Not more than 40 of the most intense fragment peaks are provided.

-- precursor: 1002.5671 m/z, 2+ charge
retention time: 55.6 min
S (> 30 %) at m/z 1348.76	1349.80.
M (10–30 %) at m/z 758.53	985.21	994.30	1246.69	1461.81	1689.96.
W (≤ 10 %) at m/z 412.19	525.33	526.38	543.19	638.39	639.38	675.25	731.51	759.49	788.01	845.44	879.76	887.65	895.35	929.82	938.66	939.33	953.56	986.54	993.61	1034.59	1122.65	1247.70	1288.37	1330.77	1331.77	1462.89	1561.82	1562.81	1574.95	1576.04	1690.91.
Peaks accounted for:
b4-H2O 412.19
b5-H2O 525.33
b5-NH3 526.38
b5 543.19
b6-H2O 638.39
y13++ 731.51
y7 758.53
y7 isotope 759.49
y14++ 788.01
b15++ 845.44
p-H2O++ 993.61
p-NH3++ 994.30
y10 1122.65
b11 1246.69
b11 isotope 1247.70
y12-H2O 1330.77
y12 1348.76
y12 isotope 1349.80
y13 1461.81
y13 isotope 1462.89
b14 1561.82
b14 isotope 1562.81
y14 1574.95
y14 isotope 1576.04
b15 1689.96
b15 isotope 1690.91
Peptide call: NTTIIIPEHNIPAFKPAK
Match probability: 99%
Alternatives: none close
PTMs: none
Monoisotopic mass: 2003.1204 Da
Backbone bonds with an ion: 7 of 17
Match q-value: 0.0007
Organism: Bacteroides thetaiotaomicron
Observed mass: 2003.120 Da

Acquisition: The origin of the sample is Bacteroides thetaiotaomicron. Sample conditions: strain: 3731. Cleaved with trypsin. Recorded with CID fragmentation (instrument: LTQ Orbitrap Classic). Fragments were measured at unit resolution, so match them within 0.5 m/z.